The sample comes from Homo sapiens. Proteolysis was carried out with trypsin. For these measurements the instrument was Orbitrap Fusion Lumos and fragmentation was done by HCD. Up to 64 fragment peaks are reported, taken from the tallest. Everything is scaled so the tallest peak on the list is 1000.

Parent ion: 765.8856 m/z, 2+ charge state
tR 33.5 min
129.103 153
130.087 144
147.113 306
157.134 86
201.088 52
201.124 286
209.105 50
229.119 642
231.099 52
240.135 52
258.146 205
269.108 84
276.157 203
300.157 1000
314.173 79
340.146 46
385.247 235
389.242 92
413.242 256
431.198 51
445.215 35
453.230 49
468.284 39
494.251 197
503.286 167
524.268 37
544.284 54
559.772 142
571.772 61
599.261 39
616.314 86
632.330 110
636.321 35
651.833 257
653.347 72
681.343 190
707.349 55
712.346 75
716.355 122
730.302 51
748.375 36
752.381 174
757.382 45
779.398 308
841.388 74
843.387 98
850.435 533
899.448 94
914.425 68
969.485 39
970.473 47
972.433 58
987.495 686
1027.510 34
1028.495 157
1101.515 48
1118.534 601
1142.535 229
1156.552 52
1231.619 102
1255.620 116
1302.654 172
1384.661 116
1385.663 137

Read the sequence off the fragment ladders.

With a charge of 2+, the precursor at m/z 765.8856 amounts to 1529.757 Da as a neutral molecule.

The y series goes from the C-terminus, and its starting value is water plus a proton (19.018):
y1 147.113: +128.095 = K
y2 276.157: +129.044 = E
y3 389.242: +113.085 = L/I
y4 503.286: +114.044 = N
y5 632.330: +129.044 = E
y6 779.398: +147.068 = F
y7 850.435: +71.037 = A
y8 987.495: +137.060 = H
y9 1118.534: +131.039 = M
y10 1231.619: +113.085 = L/I
y11 1302.654: +71.035 = A
The whole peptide (MH+) lies 228.11 above the last y ion, matching possibly D + L/I, or E + V, or M + P (order not shown)

b series, N-terminal residue first, counted from a proton (1.007):
b2 229.119: +228.112 = possibly D + L/I, or E + V, or M + P (order not shown)
b3 300.157: +71.038 = A
b4 413.242: +113.085 = L/I
b5 544.284: +131.042 = M
b6 681.343: +137.059 = H
b7 752.381: +71.038 = A
b8 899.448: +147.067 = F
b9 1028.495: +129.047 = E
b10 1142.535: +114.040 = N
b11 1255.620: +113.085 = L/I
b12 1384.661: +129.041 = E
Taking water and the last b ion from MH+ leaves 128.09 = K

Result: [gap 228.112]ALMHAFENLEK, incomplete where a mass is shown. Read L as L or I.

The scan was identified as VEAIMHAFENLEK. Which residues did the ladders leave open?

VE accounts for the 228.112 gap (calc. 228.111).
Peptide mass: 1529.755 Da (calculated).

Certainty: almost certain
Labelled peaks: 147.113 = y1 +K | 276.157 = y2 +E | 389.242 = y3 +L | 503.286 = y4 +N | 632.330 = y5 +E | 779.398 = y6 +F | 850.435 = y7 +A | 987.495 = y8 +H | 494.251 = y8++ | 1118.534 = y9 +M | 559.772 = y9++ | 1231.619 = y10 +I | 616.314 = y10++ | 1302.654 = y11 +A | 651.833 = y11++ | 716.355 = y12++ +E | 229.119 = b2 +VE | 300.157 = b3 +A | 413.242 = b4 +I | 544.284 = b5 +M | 681.343 = b6 +H | 752.381 = b7 +A | 899.448 = b8 +F | 1028.495 = b9 +E | 1142.535 = b10 +N | 571.772 = b10++ | 1255.620 = b11 +L | 1384.661 = b12 +E | 129.103 = y1-H2O | 130.087 = y1-NH3 | 258.146 = y2-H2O | 969.485 = y8-H2O | 970.473 = y8-NH3 | 1101.515 = y9-NH3 | 707.349 = y12-H2O++ | 201.124 = a2 | 385.247 = a4 | 653.347 = a6 | 757.382 = p-NH3++ | 201.088 = int(EA) | 209.105 = int(HA) | 269.108 = int(MH) | 314.173 = int(EAI) | 340.146 = int(MHA) | 445.215 = int(EAIM) | 453.230 = int(AIMH) | 1385.663 = b12 13C